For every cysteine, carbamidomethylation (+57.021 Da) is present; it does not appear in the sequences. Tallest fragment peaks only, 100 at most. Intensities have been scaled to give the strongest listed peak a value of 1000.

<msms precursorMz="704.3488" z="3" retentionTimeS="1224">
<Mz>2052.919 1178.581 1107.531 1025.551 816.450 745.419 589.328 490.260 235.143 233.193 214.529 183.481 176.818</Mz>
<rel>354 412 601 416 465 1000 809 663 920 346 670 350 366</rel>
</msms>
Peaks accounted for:
235.143 → a2
490.260 → y5
589.328 → y6
745.419 → y8
816.450 → y9
Rank 1: VYQDKSTQDETAGVVGSAQK (60%)
Measured neutral mass: 2110.025 Da

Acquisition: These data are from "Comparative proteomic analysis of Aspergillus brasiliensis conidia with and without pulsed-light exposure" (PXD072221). The origin of the sample is Aspergillus brasiliensis CBS 101740. The sample: strain: CBS 101740; material: conidia; treatment: pulsed light; dose: 1.24 J/cm2. The enzyme used for digestion was trypsin. Mass spectrometer: Q Exactive HF.